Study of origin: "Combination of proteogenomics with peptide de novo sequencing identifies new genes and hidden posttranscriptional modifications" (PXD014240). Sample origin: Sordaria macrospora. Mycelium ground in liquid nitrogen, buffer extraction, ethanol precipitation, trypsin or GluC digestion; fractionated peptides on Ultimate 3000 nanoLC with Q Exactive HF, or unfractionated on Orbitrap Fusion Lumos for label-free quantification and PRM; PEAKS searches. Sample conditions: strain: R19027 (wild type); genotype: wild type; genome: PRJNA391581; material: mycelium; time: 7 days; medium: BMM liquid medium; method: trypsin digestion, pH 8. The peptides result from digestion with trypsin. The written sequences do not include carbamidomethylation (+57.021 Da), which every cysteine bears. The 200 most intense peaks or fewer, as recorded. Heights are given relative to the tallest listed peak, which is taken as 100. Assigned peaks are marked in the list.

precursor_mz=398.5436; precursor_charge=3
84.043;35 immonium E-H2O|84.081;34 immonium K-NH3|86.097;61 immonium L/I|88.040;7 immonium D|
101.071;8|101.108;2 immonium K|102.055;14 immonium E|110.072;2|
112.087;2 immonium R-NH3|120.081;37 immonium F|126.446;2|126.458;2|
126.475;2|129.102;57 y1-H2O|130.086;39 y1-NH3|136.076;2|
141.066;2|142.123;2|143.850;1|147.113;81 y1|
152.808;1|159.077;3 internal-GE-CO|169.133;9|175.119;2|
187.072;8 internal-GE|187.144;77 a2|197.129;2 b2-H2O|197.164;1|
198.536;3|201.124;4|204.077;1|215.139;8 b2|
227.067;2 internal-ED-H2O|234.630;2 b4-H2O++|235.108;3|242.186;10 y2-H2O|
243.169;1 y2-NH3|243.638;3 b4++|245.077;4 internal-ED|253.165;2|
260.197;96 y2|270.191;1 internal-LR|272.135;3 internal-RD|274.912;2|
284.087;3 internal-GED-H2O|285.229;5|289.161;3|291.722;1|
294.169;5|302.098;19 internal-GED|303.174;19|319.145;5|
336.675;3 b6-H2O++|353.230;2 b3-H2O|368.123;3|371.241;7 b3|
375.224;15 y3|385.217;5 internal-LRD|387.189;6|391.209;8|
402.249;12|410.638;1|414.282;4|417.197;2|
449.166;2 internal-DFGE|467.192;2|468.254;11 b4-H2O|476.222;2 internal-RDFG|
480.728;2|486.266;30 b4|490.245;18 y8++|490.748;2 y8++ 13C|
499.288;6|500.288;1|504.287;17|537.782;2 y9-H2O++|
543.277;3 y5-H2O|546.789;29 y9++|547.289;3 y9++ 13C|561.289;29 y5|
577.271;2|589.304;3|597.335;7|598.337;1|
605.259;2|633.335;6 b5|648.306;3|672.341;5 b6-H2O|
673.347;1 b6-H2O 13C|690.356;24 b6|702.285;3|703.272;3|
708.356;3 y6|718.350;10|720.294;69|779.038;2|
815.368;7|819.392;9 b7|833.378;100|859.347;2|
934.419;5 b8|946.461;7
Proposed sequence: TLRDFGEDIK - 0.99
Modified residues: none | Elemental formula: C52H84N14O18 | Theoretical neutral mass: 1192.6088 Da | Explained intensity: 69% | Organism: Sordaria macrospora | Measured neutral mass: 1192.609 Da | Specificity: one end was not made by the enzyme